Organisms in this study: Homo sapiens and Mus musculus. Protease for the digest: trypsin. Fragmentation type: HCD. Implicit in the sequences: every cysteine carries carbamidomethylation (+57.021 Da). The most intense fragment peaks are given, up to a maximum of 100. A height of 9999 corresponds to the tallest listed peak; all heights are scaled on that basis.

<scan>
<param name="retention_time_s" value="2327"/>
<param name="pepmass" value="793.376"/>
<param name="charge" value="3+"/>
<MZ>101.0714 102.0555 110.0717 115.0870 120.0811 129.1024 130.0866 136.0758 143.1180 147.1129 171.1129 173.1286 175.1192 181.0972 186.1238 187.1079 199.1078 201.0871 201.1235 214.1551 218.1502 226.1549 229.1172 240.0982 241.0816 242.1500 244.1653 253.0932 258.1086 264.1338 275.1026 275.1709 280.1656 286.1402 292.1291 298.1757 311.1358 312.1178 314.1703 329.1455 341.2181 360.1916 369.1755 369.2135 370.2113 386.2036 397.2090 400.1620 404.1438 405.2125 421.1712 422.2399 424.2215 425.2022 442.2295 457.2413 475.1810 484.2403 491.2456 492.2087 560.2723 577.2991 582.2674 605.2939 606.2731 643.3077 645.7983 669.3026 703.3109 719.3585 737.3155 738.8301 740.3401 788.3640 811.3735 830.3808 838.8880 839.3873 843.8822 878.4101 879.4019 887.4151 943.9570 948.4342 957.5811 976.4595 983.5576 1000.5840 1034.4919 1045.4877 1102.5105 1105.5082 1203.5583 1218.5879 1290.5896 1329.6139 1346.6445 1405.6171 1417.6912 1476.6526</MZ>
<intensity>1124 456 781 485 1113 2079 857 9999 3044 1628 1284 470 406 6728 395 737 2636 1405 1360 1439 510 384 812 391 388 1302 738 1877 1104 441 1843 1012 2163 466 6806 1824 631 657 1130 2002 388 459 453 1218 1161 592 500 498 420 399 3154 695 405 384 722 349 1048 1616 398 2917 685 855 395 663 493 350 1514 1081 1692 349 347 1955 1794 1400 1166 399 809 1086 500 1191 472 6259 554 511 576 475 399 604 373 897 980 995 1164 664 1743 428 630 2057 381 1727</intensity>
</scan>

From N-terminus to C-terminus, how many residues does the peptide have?
It contains 23 residues.

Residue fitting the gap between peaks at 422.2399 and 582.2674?
For a gap of 160.0275, the match is cysteine (C) with carbamidomethylation, with residue mass 160.0306.

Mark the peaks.
147.1129 y1 +K
218.1502 y2 +A
275.1709 y3 +G
422.2399 y4 +F
582.2674 y5 +C
669.3026 y6 +S
740.3401 y7 +A
811.3735 y8 +A
948.4342 y9 +H
1045.4877 y10 +P
1102.5105 y11 +G
1203.5583 y12 +T
1290.5896 y13 +S
645.7983 y13^2
1405.6171 y14 +N[Deamidated]
703.3109 y14^2
1476.6526 y15 +A
738.8301 y15^2
788.3640 y16^2 +V
838.8880 y17^2 +T
887.4151 y18^2 +P
943.9570 y19^2 +L
292.1291 b2 +YQ
421.1712 b3 +E
492.2087 b4 +A
605.2939 b5 +L
129.1024 y1-H2O
130.0866 y1-NH3
201.1235 y2-NH3
405.2125 y4-NH3
830.3808 y17-NH3^2
878.4101 y18-H2O^2
275.1026 b2-NH3
404.1438 b3-NH3
475.1810 b4-NH3
264.1338 a2
577.2991 a5
143.1180 internal VA-CO
171.1129 internal VA
181.0972 internal PT-H2O
199.1078 internal PT
201.0871 internal EA
240.0982 internal QE-H2O
258.1086 internal QE
280.1656 internal PTV-H2O
286.1402 internal VAN[Deamidated]
298.1757 internal PTV
311.1358 internal QEA-H2O
314.1703 internal EAL
329.1455 internal QEA
369.2135 internal PTVA
442.2295 internal QEAL
484.2403 internal PTVAN[Deamidated]
101.0714 immonium Q
102.0555 immonium E
110.0717 immonium H
120.0811 immonium F
136.0758 immonium Y
839.3873 y17^2 13C

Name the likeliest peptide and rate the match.
YQEALPTVAN[Deamidated]STGPHAASCFGAK
Match confidence: near certain, 99%
Close rivals: none